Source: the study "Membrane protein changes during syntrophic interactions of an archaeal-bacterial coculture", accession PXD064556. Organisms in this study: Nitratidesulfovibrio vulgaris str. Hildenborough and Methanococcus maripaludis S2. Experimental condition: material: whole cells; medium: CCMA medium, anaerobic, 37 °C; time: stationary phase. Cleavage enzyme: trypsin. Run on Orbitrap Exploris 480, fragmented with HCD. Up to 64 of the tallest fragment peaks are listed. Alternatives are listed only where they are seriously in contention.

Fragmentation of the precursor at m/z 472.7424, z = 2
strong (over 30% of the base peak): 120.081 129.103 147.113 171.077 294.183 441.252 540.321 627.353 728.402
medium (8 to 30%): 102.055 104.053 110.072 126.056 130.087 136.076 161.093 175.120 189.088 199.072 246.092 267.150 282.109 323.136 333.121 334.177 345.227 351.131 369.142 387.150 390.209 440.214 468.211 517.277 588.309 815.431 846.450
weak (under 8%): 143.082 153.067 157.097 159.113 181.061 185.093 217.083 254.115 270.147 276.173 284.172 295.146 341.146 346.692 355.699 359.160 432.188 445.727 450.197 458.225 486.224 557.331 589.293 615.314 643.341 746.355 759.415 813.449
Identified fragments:
y3 441.252
y5 627.353
y2 294.183
y1 147.113
y4 540.321
y6 728.402
y1-H2O 129.103
imm F 120.081
a1 102.055
y1-NH3 130.087
a2 189.088
b2-H2O 199.072
y7 815.431
internal FF-CO 267.150
internal SVF 334.177
b4-H2O 387.150
y2-H2O 276.173
b2 217.083
internal FF 295.146
b5-H2O 486.224
y6-H2O^2 355.699
Ranking:
1. ESTSVFFK (99%)
Mods: none
Elemental formula: C44H65N9O14
Precursor error: +5.4 ppm
Explained intensity: 60%
Bonds covered: 7 of 7
From protein: CreA protein (creA, Q72EK5)
Location: 94-101